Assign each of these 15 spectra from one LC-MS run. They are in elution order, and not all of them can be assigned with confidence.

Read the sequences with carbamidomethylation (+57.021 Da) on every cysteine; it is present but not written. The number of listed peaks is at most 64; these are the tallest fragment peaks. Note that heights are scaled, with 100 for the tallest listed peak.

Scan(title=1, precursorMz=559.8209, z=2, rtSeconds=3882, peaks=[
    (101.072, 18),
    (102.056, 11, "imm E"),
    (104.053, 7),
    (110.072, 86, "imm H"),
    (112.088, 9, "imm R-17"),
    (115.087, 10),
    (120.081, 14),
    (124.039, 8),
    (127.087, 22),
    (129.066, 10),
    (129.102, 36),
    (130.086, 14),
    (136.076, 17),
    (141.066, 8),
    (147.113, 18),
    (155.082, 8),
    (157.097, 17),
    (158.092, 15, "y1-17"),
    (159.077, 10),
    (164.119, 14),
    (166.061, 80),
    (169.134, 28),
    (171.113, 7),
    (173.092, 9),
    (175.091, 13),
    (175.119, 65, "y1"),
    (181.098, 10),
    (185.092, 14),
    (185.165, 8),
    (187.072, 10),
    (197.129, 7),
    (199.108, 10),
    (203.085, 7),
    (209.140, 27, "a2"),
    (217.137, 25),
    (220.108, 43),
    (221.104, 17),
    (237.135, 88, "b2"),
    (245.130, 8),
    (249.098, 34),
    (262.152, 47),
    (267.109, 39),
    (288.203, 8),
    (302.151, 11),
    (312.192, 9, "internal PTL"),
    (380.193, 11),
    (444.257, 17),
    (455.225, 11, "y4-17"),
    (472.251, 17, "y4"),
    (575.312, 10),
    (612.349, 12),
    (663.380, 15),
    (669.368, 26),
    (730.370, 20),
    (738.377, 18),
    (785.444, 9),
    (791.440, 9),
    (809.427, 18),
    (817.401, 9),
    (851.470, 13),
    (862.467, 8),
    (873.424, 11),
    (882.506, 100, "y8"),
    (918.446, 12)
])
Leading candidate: VHPTLVPAER
Confidence in the match: fairly confident

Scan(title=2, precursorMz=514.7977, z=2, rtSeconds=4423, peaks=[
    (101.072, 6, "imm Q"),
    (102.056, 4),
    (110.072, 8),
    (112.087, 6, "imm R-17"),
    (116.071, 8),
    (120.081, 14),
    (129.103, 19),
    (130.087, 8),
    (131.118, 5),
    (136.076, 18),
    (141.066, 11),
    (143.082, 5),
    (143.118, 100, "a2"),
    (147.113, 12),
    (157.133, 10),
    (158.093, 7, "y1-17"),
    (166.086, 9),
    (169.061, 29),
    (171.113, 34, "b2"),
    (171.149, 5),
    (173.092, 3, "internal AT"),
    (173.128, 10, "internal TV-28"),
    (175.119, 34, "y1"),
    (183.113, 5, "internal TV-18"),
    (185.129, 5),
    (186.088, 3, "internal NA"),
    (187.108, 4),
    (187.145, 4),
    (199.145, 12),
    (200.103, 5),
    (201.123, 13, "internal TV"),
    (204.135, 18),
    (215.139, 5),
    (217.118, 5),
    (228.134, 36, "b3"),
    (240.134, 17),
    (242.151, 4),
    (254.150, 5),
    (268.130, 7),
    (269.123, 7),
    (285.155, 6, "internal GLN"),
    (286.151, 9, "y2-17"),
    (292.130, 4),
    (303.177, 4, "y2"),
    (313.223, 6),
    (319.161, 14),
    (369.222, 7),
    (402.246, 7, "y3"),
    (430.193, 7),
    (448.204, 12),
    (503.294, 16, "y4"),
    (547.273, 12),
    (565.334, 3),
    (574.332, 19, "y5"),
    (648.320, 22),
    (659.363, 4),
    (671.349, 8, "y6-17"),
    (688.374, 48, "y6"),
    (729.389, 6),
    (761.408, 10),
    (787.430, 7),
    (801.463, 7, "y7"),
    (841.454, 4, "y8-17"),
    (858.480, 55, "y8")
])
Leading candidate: AVGLNATVQR
Confidence in the match: confident

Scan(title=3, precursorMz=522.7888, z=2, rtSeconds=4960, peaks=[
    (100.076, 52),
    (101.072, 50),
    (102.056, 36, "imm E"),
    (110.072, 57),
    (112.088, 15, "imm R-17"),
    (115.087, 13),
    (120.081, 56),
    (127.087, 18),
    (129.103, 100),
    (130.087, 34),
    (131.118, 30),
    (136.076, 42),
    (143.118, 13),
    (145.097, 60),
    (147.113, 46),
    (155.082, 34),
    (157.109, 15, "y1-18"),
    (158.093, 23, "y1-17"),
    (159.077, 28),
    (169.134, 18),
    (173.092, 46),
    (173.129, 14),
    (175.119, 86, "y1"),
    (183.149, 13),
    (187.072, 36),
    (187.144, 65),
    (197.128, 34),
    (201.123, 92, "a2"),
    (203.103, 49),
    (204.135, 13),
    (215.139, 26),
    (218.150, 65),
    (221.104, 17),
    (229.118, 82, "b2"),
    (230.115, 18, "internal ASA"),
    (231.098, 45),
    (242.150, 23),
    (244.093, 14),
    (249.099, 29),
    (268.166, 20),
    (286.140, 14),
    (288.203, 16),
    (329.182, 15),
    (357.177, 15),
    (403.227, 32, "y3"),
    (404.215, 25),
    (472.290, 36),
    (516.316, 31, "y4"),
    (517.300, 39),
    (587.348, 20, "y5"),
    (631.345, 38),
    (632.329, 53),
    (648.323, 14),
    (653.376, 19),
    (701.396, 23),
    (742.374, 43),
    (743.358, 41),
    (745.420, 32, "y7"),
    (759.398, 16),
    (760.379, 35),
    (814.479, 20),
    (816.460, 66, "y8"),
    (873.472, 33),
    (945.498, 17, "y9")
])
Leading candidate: VEASAALVER
Confidence in the match: confident

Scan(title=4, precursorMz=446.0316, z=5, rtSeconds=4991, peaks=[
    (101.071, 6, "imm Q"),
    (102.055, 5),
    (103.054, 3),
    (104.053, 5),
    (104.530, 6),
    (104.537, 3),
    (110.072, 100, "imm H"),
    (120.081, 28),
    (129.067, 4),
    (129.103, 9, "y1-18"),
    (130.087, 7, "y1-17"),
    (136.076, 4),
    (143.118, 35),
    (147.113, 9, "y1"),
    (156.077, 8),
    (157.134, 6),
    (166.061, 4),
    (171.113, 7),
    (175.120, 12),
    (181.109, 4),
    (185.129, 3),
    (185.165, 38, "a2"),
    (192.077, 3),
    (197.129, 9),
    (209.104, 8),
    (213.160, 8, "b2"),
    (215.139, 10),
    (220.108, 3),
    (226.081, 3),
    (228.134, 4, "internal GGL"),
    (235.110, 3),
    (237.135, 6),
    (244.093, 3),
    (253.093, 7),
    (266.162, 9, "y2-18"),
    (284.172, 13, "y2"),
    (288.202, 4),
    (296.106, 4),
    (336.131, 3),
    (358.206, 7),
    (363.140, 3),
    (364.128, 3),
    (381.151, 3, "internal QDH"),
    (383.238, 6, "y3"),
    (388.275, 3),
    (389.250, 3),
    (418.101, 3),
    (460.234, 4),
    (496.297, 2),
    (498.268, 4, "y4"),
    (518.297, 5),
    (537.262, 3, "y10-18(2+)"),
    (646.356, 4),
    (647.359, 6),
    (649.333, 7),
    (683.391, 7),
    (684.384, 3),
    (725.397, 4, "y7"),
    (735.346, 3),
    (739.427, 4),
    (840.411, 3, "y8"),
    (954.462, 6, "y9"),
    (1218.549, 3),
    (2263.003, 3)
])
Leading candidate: VIAVQDHTGTIHNDGGLDVHK
Confidence in the match: fairly confident

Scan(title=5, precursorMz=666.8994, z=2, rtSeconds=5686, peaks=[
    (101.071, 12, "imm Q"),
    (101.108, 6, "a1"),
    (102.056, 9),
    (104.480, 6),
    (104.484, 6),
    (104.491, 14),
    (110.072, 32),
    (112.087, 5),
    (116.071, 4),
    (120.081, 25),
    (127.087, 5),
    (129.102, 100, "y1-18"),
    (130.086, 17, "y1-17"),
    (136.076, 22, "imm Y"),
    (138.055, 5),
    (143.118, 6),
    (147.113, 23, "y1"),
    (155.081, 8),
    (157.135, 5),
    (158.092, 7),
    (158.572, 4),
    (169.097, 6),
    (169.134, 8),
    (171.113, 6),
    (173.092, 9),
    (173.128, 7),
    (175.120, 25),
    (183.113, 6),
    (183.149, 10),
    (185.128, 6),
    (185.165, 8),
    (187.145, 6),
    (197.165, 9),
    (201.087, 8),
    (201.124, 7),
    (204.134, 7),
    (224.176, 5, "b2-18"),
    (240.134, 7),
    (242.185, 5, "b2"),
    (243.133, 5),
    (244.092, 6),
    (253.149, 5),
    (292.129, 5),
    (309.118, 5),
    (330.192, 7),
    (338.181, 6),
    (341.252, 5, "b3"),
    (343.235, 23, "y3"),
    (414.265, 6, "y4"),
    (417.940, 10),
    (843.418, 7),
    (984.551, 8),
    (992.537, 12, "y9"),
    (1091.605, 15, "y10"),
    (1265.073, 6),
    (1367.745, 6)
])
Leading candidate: KLVSIYQSAPVK
Confidence in the match: fairly confident

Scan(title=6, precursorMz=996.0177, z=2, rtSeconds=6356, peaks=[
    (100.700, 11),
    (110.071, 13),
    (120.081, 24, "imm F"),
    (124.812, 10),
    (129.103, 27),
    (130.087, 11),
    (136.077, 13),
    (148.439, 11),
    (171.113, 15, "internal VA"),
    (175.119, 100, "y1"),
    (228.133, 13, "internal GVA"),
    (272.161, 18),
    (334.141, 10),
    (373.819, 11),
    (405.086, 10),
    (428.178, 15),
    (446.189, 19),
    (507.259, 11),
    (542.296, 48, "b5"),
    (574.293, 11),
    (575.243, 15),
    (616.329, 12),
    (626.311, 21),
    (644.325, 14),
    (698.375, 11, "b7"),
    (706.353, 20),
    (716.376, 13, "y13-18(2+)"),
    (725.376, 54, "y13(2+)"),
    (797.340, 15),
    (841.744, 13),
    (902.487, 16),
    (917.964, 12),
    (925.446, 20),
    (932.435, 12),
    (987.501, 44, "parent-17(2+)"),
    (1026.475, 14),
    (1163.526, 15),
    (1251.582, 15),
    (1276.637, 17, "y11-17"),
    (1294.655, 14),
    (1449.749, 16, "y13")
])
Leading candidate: KGQLDGVAFSGTEQELRR
Confidence in the match: tentative

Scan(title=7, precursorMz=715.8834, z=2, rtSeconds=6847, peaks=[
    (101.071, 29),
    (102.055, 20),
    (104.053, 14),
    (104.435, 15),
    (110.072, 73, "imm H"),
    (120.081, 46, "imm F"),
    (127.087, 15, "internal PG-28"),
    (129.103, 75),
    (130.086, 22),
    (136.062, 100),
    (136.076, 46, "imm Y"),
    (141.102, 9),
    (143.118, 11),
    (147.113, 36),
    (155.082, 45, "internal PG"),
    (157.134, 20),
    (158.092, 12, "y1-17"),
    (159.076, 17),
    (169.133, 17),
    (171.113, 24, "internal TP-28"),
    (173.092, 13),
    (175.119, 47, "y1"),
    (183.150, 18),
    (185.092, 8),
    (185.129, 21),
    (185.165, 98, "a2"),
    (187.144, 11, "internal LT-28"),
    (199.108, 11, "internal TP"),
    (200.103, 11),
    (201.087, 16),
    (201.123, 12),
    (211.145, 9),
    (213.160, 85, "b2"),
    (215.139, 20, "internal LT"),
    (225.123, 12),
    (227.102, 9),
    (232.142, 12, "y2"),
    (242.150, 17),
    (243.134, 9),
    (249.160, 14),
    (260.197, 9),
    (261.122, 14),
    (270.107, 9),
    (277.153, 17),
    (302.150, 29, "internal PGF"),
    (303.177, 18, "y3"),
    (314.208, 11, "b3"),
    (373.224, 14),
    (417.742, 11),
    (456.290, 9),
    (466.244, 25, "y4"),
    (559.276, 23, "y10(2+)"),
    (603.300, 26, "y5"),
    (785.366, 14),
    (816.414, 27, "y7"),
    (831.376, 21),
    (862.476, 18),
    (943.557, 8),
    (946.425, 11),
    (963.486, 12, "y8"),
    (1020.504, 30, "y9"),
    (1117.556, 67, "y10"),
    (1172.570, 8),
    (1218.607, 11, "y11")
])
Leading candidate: VLTPGFVNHYAGR
Confidence in the match: confident

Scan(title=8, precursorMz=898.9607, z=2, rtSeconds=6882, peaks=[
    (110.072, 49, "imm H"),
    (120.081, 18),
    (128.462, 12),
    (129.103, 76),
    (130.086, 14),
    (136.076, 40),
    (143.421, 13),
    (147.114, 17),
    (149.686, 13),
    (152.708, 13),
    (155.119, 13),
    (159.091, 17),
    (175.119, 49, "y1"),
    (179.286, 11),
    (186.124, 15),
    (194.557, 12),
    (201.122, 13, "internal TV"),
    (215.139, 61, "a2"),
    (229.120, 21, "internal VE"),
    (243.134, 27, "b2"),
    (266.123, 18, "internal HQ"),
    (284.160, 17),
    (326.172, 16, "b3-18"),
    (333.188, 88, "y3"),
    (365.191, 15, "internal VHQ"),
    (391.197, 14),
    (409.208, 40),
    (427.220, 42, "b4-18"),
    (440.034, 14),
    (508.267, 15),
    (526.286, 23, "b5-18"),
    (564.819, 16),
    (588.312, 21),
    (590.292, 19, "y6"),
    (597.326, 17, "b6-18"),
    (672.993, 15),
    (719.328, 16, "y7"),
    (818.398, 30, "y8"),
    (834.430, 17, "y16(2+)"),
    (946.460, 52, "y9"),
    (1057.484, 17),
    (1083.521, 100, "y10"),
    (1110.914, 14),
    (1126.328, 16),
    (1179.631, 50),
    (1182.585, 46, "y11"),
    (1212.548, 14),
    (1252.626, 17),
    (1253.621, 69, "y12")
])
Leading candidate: ELTTVAVHQVEAADGTR
Confidence in the match: confident

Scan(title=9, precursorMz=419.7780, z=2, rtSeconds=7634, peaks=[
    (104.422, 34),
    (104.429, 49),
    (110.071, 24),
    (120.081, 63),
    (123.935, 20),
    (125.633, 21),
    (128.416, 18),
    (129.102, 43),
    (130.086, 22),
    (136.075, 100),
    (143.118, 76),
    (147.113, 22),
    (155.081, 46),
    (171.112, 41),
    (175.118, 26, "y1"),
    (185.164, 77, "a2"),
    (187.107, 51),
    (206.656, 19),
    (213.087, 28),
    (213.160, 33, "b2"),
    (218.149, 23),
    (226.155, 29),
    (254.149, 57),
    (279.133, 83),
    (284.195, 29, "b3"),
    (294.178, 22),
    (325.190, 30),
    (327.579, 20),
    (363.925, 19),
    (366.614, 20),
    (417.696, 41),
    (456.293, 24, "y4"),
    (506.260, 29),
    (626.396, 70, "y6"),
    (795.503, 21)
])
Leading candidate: LVAVALPR
Confidence in the match: confident

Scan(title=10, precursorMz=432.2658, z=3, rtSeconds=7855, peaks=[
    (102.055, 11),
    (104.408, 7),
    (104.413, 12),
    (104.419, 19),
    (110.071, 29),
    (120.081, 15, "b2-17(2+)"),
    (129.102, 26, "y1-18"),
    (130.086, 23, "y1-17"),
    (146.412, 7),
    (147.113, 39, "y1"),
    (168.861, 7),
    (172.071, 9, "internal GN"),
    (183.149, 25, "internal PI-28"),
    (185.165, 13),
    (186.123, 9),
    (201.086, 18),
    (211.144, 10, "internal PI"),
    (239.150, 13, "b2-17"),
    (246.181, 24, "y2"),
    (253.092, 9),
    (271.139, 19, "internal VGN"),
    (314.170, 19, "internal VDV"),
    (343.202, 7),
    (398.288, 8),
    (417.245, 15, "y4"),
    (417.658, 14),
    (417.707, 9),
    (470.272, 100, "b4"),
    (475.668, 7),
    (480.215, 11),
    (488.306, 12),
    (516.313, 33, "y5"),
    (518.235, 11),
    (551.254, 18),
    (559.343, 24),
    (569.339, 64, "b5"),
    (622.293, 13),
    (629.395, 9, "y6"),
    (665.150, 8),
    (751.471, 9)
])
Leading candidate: VRVDVPIVGNVK
Confidence in the match: confident
Likely also present: NLHDAALAELVK/3 at m/z 431.91, with b4 480.215, y4 488.306, b5 551.254, y5 559.343, b6 622.293

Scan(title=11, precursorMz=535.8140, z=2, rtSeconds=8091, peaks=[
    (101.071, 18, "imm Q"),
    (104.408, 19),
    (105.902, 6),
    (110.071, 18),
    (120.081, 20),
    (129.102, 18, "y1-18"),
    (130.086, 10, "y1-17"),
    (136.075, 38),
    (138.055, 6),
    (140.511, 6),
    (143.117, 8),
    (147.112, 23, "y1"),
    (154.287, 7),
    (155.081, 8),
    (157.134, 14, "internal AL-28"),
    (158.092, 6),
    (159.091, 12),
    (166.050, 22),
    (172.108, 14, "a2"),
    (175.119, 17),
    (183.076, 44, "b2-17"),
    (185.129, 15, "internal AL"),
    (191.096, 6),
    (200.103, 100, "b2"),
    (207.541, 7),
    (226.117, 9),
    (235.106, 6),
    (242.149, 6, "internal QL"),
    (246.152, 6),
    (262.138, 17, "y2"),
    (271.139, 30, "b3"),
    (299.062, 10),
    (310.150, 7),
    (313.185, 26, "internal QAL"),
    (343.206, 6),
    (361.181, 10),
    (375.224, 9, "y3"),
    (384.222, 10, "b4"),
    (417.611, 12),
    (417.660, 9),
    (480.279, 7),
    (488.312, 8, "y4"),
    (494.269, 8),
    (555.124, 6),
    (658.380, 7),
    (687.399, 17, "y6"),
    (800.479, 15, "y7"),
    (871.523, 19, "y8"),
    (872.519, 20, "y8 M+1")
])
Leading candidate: AQALAQLLDK
Confidence in the match: confident

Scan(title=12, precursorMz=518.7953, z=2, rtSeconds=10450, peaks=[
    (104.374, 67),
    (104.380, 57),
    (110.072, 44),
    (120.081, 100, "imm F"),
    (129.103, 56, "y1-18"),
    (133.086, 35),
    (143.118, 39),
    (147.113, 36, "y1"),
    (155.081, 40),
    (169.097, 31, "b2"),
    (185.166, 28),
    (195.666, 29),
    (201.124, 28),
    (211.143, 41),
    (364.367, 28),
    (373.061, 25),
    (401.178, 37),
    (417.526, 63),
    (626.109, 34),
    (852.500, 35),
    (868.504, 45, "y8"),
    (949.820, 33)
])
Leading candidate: APGLFTFGVK
Confidence in the match: tentative

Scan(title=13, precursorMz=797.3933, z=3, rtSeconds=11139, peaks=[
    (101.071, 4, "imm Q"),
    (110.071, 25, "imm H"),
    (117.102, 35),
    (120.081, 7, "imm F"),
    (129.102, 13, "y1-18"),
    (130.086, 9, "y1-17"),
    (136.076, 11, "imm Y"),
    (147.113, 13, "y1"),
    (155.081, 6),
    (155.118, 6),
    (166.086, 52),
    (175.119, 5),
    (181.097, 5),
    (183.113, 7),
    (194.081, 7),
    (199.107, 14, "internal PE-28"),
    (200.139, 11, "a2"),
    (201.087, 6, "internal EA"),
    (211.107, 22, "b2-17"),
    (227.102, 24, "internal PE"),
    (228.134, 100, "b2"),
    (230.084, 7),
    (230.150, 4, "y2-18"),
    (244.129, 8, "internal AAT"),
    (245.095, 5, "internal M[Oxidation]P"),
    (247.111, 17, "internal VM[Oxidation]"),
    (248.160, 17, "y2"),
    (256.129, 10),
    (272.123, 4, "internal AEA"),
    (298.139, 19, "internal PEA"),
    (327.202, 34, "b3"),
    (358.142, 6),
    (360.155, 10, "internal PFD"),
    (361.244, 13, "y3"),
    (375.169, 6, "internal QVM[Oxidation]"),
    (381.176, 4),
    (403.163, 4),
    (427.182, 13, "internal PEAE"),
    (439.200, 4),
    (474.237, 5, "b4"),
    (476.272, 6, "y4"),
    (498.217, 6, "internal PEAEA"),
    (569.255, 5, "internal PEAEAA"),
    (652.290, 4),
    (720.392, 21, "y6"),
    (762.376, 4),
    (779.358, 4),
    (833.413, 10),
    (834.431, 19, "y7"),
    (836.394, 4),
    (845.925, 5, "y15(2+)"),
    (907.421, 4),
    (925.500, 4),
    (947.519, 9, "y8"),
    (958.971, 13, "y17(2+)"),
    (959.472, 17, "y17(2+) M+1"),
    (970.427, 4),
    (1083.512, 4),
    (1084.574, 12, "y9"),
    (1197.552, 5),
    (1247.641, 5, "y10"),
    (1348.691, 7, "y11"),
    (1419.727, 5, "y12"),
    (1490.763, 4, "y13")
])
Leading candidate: VQVM[Oxidation]PEAEAATYHINPFDLTK
Confidence in the match: confident

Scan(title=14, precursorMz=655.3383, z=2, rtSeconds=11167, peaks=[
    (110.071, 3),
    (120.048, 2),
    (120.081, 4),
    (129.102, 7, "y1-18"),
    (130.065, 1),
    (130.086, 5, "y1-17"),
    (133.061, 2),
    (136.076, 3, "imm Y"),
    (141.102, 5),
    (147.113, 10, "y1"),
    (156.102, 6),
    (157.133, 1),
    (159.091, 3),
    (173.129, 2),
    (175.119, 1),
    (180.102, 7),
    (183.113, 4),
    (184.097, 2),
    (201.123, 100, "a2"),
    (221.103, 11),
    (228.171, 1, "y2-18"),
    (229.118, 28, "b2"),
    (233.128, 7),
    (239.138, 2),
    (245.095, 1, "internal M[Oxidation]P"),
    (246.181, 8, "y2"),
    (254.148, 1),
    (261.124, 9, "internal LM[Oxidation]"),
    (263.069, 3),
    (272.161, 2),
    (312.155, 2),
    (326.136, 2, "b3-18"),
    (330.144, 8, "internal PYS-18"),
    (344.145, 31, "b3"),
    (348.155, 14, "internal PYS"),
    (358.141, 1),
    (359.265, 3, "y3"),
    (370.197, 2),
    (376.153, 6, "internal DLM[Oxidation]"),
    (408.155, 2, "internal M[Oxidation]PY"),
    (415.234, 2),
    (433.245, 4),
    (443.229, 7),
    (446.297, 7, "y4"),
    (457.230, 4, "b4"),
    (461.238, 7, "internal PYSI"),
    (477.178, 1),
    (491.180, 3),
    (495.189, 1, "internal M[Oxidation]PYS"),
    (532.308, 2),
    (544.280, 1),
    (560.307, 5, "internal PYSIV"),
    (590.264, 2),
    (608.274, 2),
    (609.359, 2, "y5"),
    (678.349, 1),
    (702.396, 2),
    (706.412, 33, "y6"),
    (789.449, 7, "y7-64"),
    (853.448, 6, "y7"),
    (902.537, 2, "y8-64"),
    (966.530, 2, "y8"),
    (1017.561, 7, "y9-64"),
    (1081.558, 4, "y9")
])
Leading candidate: DIDLM[Oxidation]PYSIVK
Confidence in the match: confident

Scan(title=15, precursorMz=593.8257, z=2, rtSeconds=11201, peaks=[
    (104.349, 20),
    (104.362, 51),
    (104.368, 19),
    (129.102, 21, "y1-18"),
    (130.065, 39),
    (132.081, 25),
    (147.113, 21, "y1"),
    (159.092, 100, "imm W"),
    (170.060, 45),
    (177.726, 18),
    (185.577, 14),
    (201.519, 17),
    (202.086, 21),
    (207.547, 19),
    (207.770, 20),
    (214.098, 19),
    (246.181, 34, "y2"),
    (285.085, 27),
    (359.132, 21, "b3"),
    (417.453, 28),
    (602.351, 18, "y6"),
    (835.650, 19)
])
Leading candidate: WDGLIAGLDVK
Confidence in the match: fairly confident

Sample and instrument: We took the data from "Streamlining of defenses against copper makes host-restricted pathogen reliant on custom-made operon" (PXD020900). The origin of the sample is Bordetella bronchiseptica. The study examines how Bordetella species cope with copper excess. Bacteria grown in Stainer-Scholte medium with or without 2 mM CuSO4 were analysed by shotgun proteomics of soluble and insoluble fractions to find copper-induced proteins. Conditions of this sample: material: cells; medium: Stainer-Scholte medium. Proteolysis was carried out with trypsin. Instrument for these spectra: Q Exactive.